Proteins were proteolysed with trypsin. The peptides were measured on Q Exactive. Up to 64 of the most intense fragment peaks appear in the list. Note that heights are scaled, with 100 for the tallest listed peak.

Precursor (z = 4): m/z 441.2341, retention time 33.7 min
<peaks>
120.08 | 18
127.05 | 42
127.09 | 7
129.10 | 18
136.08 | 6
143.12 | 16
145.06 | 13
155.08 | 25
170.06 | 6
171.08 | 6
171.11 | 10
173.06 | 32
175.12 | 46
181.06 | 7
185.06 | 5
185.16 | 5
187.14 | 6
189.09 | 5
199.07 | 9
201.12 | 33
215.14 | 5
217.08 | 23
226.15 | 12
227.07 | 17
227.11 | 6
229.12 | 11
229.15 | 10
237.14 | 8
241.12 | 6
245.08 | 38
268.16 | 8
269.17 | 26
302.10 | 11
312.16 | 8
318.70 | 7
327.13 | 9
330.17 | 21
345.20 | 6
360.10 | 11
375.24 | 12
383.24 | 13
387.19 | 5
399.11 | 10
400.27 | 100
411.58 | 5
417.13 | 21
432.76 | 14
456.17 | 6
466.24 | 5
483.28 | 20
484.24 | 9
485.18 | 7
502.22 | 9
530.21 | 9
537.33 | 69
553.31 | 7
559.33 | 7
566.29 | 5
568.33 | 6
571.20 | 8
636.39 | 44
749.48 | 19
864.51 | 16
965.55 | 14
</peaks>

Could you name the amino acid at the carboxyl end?
Arginine, written R.

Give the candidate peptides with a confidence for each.
GDEDIPGLTDIVHPKR
Posterior probability: 99%

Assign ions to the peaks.
127.09: internal PG-CO; 143.12: internal GL-CO; 145.06: a2+; 155.08: internal PG; 171.11: internal GL; 173.06: b2+; 175.12: y1+; 187.14: internal LT-CO; 189.09: internal TD-CO; 199.07: internal TD-H2O; 201.12: internal DI-CO; 215.14: internal LT; 217.08: internal TD; 226.15: internal PK; 227.07: internal DE-H2O; 229.12: internal DI; 237.14: internal VH; 245.08: internal DE; 268.16: internal IPG; 269.17: y4++; 302.10: b3+; 312.16: internal LTD-H2O; 318.70: y5++; 330.17: internal LTD; 360.10: internal DED; 375.24: y6++; 383.24: y3-NH3+; 387.19: internal GLTD; 399.11: b4-H2O+; 400.27: y3+; 411.58: y11+++; 417.13: b4+; 432.76: y7++; 483.28: y8++; 484.24: internal PGLTD; 502.22: a5+; 530.21: b5+; 537.33: y4+; 559.33: y10-H2O++; 568.33: y10++; 636.39: y5+; 749.48: y6+; 864.51: y7+; 965.55: y8+

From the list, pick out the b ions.
b2, b3, b4 and b5.

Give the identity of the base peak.
Peak m/z 400.27 -> y3+: the last 3 residues (PKR), charge 1+.

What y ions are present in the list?
y1, y3, y4, y5, y6, y7, y8, y10 and y11.